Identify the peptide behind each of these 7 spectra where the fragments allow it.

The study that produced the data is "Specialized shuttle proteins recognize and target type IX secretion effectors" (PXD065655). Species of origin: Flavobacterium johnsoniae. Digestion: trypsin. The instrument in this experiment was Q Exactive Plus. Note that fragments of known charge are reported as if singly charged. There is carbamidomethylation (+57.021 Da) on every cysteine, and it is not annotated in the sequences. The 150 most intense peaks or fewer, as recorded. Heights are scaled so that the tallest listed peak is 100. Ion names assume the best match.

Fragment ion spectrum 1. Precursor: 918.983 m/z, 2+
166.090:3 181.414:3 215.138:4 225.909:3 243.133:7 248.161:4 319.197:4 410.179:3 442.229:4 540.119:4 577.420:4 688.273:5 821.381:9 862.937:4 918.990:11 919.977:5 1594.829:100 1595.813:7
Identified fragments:
- y2 +TK, 248.161
- y3 +A, 319.197
- y15, 1594.829
- b2 +IE, 243.133
- a2, 215.138
Leading candidate: IEPSEATSDKVFTLATK
How sure: 60%
Runners-up: n/a

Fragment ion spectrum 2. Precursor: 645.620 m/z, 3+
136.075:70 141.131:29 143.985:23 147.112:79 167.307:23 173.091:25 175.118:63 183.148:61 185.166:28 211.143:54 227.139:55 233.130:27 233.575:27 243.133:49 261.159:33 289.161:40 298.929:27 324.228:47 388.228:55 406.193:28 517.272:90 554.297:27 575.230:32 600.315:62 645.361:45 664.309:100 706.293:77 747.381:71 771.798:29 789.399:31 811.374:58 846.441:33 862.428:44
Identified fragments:
- y1 +R, 175.118
- y2 +N, 289.161
- y3 +V, 388.228
- y4 +E, 517.272
- y5 +M(+15.99), 664.309
- y6 +F, 811.374
- y6²⁺, 406.193
- b6, 706.293
- y6-CH4SO, 747.381
- a2, 233.130
Leading candidate: M(+15.99)IIDCGVGDFFM(+15.99)EVNR
How sure: 90%
Runners-up: n/a

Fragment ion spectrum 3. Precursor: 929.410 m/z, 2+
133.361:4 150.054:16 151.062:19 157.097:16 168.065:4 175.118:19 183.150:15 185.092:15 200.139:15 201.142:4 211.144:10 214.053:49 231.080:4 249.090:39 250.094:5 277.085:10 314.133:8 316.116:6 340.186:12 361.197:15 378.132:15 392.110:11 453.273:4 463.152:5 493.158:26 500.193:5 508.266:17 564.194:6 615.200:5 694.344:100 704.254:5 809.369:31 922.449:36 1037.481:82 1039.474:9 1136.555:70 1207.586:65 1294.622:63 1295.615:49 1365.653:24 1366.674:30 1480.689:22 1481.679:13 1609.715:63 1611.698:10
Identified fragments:
- y1 +R, 175.118
- y2 +W, 361.197
- y3 +F, 508.266
- y4 +W, 694.344
- y5 +D, 809.369
- y6 +L, 922.449
- y7 +D, 1037.481
- y8 +V, 1136.555
- y9 +A, 1207.586
- y10 +S, 1294.622
- y11 +A, 1365.653
- y12 +D, 1480.689
- y13 +E, 1609.715
- b2 +TM(+15.99), 249.090
- b3 +E, 378.132
- b4 +D, 493.158
- b5 +A, 564.194
- b2-CH4SO, 185.092
- b2-H2O, 231.080
- b3-CH4SO, 314.133
- b7-H2O, 704.254
- int(M(+15.99)E), 277.085
- int(EDA), 316.116
- int(M(+15.99)ED), 392.110
- int(M(+15.99)EDA), 463.152
- b2 M+1, 250.094
- y10 M+1, 1295.615
Leading candidate: TM(+15.99)EDASAVDLDWFWR
How sure: 99%
Runners-up: n/a

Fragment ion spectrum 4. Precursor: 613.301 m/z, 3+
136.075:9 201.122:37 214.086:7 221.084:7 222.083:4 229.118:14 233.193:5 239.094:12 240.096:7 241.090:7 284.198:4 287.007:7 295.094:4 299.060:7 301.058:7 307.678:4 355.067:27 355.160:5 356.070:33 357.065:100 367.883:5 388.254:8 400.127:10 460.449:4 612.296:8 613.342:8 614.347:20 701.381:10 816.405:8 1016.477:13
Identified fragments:
- y3 +QLK, 388.254
- y5²⁺ +PE, 307.678
- y6 +S, 701.381
- y7 +D, 816.405
- y9 +AE, 1016.477
- b2 +DI, 229.118
- a2, 201.122
- int(PEQ), 355.160
Leading candidate: DIVFM(+15.99)SLAEDSPEQLK
How sure: 90%
Runners-up: n/a

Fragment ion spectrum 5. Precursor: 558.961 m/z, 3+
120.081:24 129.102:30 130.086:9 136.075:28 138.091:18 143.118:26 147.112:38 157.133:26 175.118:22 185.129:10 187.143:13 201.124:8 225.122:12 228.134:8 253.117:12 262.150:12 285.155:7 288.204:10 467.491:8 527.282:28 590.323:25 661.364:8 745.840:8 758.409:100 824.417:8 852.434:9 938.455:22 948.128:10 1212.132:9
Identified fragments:
- y1 +K, 147.112
- y8, 824.417
- y9 +N, 938.455
- b2 +VQ, 228.134
- b3 +G, 285.155
- b5 +IE, 527.282
- y1-H2O, 129.102
- y1-NH3, 130.086
- imm(Y), 136.075
Leading candidate: VQGIEPINGSDAYAIK
How sure: 90%
Runners-up: n/a

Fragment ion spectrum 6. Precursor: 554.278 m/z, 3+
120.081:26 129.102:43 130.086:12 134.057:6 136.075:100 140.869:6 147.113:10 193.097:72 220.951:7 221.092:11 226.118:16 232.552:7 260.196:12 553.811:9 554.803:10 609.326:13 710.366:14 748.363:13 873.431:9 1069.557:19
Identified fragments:
- y1 +K, 147.113
- y2 +L, 260.196
- y5 +FSD, 609.326
- y6 +T, 710.366
- y7 +Y, 873.431
- y9 +PV, 1069.557
- b2 +GY, 221.092
- y1-H2O, 129.102
- y1-NH3, 130.086
- a2, 193.097
- imm(F), 120.081
- imm(Y), 136.075
Leading candidate: GYENKPVYTFSDLK
How sure: 99%
Runners-up: n/a

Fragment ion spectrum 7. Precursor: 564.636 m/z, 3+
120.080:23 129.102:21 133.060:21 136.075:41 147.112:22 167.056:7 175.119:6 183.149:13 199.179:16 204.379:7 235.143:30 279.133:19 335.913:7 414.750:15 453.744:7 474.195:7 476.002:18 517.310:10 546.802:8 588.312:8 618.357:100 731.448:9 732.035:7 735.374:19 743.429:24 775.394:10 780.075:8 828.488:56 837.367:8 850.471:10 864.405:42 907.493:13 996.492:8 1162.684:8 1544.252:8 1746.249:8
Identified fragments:
- y1 +R, 175.119
- y4 +QTI, 517.310
- y5 +T, 618.357
- y6 +I, 731.448
- y7 +P, 828.488
- y7²⁺, 414.750
- b6, 735.374
- b7 +E, 864.405
- b10²⁺ +PIT, 588.312
- b2-H2O²⁺, 120.080
Leading candidate: KQTFTEEPITQTIR
How sure: 90%
Runners-up: n/a